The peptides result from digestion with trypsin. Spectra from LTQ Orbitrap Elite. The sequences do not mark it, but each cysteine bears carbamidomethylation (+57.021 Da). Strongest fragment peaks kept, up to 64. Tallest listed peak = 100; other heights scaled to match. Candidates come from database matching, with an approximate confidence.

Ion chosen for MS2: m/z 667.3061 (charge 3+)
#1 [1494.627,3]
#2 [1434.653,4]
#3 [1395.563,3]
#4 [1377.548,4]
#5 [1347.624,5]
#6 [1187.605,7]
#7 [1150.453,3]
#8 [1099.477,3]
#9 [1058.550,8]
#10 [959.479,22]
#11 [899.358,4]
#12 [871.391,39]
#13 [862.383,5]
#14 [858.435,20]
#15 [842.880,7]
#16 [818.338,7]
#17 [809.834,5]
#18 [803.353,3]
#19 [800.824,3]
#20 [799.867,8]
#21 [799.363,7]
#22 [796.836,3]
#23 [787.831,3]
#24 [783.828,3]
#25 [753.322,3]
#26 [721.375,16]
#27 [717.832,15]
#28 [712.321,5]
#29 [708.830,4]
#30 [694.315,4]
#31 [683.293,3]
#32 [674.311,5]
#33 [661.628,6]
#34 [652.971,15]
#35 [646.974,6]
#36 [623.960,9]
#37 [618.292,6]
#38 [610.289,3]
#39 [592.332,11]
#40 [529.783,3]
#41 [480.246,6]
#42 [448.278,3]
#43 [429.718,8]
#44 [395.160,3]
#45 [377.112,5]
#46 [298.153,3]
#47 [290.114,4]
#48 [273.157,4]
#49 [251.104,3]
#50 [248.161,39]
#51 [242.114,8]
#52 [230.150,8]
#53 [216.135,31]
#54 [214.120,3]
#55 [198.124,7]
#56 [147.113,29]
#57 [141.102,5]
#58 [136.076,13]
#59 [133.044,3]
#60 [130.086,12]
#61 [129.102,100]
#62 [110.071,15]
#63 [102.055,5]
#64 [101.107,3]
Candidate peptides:
#1 SK(carb)GSYSCEVTHEGSTVTK | 45%
#2 (carb)-SKGSYSCEVTHEGSTVTK | 40%
Localization is not certain.
Precursor neutral mass: 1998.896 Da
Identified fragments (first sequence): {"101.107": "immonium K", "102.055": "immonium E", "110.071": "immonium H", "129.102": "y_1-H2O", "130.086": "y_1-NH3", "133.044": "immonium C(cam)", "136.076": "immonium Y", "147.113": "y_1", "230.150": "y_2-H2O", "242.114": "b_2-NH3", "248.161": "y_2", "251.104": "internal-SY", "298.153": "b_3-H2O", "377.112": "internal-SCE", "395.160": "internal-GSYS", "429.718": "y_8(2+)", "448.278": "y_4", "480.246": "y_9(2+)", "529.783": "y_10(2+)", "592.332": "y_6", "661.628": "precursor-NH3(3+)", "674.311": "y_12(2+)", "708.830": "y_13-H2O(2+)", "717.832": "y_13(2+)", "721.375": "y_7", "799.363": "y_14(2+)", "799.867": "y_14(2+) M+1", "818.338": "b_15-H2O(2+)", "842.880": "y_15(2+)", "858.435": "y_8", "862.383": "y_16-H2O(2+)", "871.391": "y_16(2+)", "959.479": "y_9", "1058.550": "y_10", "1347.624": "y_12", "1434.653": "y_13"}